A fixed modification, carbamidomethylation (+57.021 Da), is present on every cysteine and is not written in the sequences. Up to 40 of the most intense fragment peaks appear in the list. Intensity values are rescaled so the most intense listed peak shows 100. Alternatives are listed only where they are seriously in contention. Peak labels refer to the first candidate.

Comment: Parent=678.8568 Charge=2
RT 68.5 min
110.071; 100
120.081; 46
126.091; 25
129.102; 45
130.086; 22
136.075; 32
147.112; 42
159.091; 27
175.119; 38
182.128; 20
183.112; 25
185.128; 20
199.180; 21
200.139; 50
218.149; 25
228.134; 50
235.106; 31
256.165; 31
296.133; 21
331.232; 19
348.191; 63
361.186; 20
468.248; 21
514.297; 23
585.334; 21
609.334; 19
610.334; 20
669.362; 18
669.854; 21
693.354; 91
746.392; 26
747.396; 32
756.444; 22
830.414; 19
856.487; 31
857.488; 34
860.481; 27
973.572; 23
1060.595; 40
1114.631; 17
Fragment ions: 147.112 y1 | 468.248 y4 | 693.354 y6 | 830.414 y7 | 228.134 b2 | 129.102 y1-H2O | 130.086 y1-NH3 | 200.139 a2 | 669.854 p-H2O++ | 110.071 imm. H | 136.075 imm. Y | 159.091 imm. W
First choice: QVLWHPQYGTK (99%)
Calculated mass: 1355.6986 Da; Mass error: +0.3 ppm; Source protein: Latexin (Lxn, P70202); Location: 198-208; Taxon: Mus musculus; Peptide ends: one end was not made by the enzyme; Stretches of unproven order: Q1-V2, L3-W4, P6-Q7, Y8-T10

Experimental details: The analysed material came from Mus musculus. Recorded for this sample: genotype: wild type. Proteins were subjected to digestion with trypsin. Precursors were fragmented using HCD; instrument: Q Exactive Plus.